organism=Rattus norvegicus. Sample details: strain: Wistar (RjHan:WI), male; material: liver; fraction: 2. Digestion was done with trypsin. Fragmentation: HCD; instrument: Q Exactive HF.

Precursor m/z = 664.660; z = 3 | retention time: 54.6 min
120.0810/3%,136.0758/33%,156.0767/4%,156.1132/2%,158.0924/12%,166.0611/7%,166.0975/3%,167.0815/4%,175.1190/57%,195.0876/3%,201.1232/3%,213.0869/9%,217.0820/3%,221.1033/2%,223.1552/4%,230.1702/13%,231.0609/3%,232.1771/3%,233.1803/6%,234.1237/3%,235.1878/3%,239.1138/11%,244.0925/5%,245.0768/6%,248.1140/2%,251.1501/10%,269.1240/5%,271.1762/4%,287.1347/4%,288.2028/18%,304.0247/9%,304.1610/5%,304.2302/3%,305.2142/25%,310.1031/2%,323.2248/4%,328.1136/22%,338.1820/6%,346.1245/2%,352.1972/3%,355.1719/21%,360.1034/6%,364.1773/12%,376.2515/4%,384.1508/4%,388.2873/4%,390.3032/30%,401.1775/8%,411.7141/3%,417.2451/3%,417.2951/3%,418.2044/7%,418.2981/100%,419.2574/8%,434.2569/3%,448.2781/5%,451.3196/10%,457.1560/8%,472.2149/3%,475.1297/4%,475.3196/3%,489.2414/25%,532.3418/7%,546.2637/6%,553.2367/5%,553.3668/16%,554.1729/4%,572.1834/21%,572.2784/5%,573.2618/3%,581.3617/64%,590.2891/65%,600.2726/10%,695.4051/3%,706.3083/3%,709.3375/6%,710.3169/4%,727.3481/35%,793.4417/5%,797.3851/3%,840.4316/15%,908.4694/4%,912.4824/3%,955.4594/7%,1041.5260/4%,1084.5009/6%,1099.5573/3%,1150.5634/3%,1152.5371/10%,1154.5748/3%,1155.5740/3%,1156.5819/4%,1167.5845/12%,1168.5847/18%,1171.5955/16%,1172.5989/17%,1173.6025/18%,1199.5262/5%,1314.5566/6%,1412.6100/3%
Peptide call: [+304.2071]-LYPN[+0.9840]DEDIHTANER, high
Elemental formula: C79[13C]7H131N21[15N]2O31
Calculated monoisotopic mass: 1990.9557 Da
Explained intensity: 71%
Backbone bonds with an ion: 13 of 13
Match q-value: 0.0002
From protein: Argininosuccinate lyase (Asl, P20673)
Residues: 81-94
Neutral mass: 1990.958 Da
Annotation:
136.0758	imm. Y
158.0924	y(1)-NH3
175.1190	y(1)
213.0869	int(PN[+0.9840])
217.0820	int(DE-CO)
221.1033	int(HT-H2O)
223.1552	int(IH-CO)
231.0609	int(N[+0.9840]D)
239.1138	int(HT)
244.0925	int(NE)
245.0768	int(DE)
251.1501	int(IH)
287.1347	y(2)-NH3
304.1610	y(2)
305.2142	tag ion
328.1136	int(PN[+0.9840]D)
352.1972	int(IHT)
355.1719	y(6)-H2O^2
360.1034	int(N[+0.9840]DE)
364.1773	y(6)^2
390.3032	a(1)
401.1775	y(3)-NH3
411.7141	y(7)-H2O^2
418.2044	y(3)
418.2981	b(1)
457.1560	int(PN[+0.9840]DE)
472.2149	y(4)-NH3
475.1297	int(N[+0.9840]DED)
489.2414	y(4)
553.3668	a(2)
572.1834	int(PN[+0.9840]DED)
572.2784	y(5)-H2O
573.2618	y(5)-NH3
581.3617	b(2)
590.2891	y(5)
600.2726	y(10)^2
706.3083	y(12)^2
709.3375	y(6)-H2O
710.3169	y(6)-NH3
727.3481	y(6)
793.4417	b(4)
840.4316	y(7)
908.4694	b(5)
955.4594	y(8)
1084.5009	y(9)
1152.5371	b(7)
1199.5262	y(10)
1314.5566	y(11)